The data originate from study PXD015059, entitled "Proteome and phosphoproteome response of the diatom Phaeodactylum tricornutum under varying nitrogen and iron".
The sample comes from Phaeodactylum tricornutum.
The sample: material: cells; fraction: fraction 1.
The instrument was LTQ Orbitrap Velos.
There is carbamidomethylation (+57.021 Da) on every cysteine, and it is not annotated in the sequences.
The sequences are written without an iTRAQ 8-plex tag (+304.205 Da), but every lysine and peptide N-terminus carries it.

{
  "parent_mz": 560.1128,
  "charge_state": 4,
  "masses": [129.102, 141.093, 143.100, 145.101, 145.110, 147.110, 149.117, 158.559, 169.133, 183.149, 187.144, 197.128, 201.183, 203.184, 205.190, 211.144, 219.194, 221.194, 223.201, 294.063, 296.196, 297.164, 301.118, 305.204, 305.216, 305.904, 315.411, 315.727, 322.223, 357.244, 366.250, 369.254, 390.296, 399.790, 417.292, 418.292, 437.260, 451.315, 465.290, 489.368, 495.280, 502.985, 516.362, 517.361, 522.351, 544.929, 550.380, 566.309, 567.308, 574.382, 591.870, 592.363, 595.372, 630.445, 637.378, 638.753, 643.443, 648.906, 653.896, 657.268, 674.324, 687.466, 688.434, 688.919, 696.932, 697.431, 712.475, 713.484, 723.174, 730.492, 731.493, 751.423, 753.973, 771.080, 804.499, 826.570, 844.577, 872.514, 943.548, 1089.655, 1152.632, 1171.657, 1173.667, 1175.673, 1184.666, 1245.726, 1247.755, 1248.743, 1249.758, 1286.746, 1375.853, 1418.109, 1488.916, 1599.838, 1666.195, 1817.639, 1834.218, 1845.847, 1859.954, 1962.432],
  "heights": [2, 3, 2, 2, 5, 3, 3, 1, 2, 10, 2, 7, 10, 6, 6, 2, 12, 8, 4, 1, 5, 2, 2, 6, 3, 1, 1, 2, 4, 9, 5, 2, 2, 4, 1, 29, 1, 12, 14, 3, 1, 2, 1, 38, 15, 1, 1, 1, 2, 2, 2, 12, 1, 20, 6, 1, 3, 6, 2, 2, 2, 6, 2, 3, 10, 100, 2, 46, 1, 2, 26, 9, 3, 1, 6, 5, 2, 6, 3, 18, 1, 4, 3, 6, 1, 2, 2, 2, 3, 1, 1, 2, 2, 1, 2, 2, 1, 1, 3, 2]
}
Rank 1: LVLTIPLKNDAK
P(correct): 0.99
Next best: n/a
PTMs: only the fixed ones
Formula: C82[13C]21H181N24[15N]3O26
Theoretical neutral mass: 2236.4287 Da
Mass error: -2.9 ppm
Share of listed intensity explained: 63%
Backbone bonds with an ion: 11 of 11
Annotation: {"451.315": "y1", "522.351": "y2", "637.378": "y3", "751.423": "y4", "592.363": "y5++", "648.906": "y6++", "697.431": "y7++", "465.290": "y7+++", "753.973": "y8++", "502.985": "y8+++", "804.499": "y9++", "418.292": "b1", "517.361": "b2", "630.445": "b3", "731.493": "b4", "844.577": "b5", "1375.853": "y7-H2O", "688.919": "y7-NH3++", "1488.916": "y8-H2O", "713.484": "b4-H2O", "826.570": "b5-H2O", "390.296": "a1", "489.368": "a2", "183.149": "IP-CO internal", "211.144": "IP internal", "301.118": "NDA internal", "643.443": "PLK internal", "872.514": "PLKND internal", "943.548": "PLKNDA internal", "305.216": "intact tag"}